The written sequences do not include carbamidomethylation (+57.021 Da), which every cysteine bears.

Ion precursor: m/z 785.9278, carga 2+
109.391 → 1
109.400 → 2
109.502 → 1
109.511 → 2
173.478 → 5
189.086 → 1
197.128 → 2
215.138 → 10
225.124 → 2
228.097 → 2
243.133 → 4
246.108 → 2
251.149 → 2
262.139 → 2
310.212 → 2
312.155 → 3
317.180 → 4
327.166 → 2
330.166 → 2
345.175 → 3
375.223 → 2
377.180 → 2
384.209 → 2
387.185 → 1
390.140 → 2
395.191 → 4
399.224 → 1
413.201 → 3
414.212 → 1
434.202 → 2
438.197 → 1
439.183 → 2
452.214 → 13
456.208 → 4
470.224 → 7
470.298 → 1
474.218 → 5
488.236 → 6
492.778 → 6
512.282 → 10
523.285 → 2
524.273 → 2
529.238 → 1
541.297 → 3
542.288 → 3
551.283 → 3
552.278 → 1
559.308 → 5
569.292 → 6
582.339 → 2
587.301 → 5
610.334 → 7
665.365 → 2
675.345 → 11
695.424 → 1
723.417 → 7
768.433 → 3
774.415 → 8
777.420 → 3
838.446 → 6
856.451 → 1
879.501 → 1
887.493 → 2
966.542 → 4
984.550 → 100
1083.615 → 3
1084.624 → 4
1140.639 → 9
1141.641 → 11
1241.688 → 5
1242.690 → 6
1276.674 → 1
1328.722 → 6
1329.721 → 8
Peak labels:
mz,ion
262.139,y2
375.223,y3
512.282,y4
675.345,y5
774.415,y6
887.493,y7
984.550,y8
492.778,y8²⁺
1083.615,y9
1140.639,y10
1241.688,y11
1328.722,y12
243.133,b2
330.166,b3
488.236,b5
587.301,b6
966.542,y8-H2O
225.124,b2-H2O
312.155,b3-H2O
413.201,b4-H2O
470.224,b5-H2O
569.292,b6-H2O
215.138,a2
559.308,a6
777.420,precursor-NH3²⁺
189.086,ST internal
197.128,VP internal
228.097,STG-H2O internal
246.108,STG internal
251.149,HL internal
310.212,VPI internal
345.175,STGV internal
414.212,YHL internal
529.238,YHLD internal
610.334,PIVYH internal
723.417,PIVYHL internal
1141.641,y10+i
1242.690,y11+i
1329.721,y12+i
Proposed peptides:
1) ELSTGVPIVYHLDK (confident, 99%)
Formula: C72H115N17O22
Error: +0.5 ppm
Matched intensity: 75%
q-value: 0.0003
Source protein: Phosphoglycerate mutase (gpm1, B6JZG9)
Protein positions: 189-202
Observed mass: 1569.841 Da
Order not shown by the fragments: E1-L2, D13-K14

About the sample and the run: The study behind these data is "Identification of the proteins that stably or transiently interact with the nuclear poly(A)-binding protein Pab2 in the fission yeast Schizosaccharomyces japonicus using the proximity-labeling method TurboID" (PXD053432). The sample was obtained from Schizosaccharomyces japonicus. Sample conditions: material: vegetative cells; genotype: Pab2-TurboID fusion; treatment: bait: Pab2-TurboID proximity labeling; extract: streptavidin enrichment of biotinylated proteins. The peptides result from digestion with trypsin. Instrument: Orbitrap Fusion, HCD.